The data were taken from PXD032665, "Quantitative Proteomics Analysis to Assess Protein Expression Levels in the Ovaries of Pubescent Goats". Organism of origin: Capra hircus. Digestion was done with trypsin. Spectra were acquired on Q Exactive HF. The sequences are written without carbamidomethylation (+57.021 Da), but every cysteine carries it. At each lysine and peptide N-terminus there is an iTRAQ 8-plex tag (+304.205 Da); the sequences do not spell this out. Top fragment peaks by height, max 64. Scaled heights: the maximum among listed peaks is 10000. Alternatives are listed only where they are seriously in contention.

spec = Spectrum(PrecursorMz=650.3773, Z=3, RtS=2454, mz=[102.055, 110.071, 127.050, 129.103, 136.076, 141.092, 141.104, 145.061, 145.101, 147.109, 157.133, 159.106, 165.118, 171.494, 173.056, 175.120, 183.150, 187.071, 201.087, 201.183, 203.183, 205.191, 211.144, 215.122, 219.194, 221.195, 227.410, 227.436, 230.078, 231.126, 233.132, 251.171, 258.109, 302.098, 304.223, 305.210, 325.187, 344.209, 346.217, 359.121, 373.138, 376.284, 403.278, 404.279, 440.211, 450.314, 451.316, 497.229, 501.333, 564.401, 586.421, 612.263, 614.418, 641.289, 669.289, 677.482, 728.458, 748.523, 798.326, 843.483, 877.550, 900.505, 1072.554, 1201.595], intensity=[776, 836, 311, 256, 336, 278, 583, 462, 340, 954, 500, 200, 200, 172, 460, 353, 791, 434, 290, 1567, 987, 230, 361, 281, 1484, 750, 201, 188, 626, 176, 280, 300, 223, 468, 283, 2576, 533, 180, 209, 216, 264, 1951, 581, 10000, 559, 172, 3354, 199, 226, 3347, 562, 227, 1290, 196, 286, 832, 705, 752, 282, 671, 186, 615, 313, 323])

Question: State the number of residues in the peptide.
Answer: Residues: 13.

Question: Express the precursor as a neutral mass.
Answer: Applying (m/z − 1.00728) × 3 yields 1948.110 Da.

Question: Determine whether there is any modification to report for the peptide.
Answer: Yes, the peptide carries deamidation on N7.

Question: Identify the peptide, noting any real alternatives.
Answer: VPINDGN(deam)GEAILK (very likely)

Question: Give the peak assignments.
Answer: 451.316 = y1, 564.401 = y2, 677.482 = y3, 748.523 = y4, 404.279 = b1, 501.333 = b2, 614.418 = b3, 728.458 = b4, 843.483 = b5, 900.505 = b6, 1072.554 = b8, 1201.595 = b9, 376.284 = a1, 586.421 = a3, 145.061 = internal-DG-CO, 173.056 = internal-DG, 183.150 = internal-PI-CO, 187.071 = internal-GE, 201.087 = internal-EA, 211.144 = internal-PI, 230.078 = internal-ND, 258.109 = internal-GEA, 302.098 = internal-N(deam)GE, 325.187 = internal-PIN, 359.121 = internal-GN(deam)GE, 440.211 = internal-PIND, 612.263 = internal-PINDGN(deam), 102.055 = immonium E, 305.210 = cleaved tag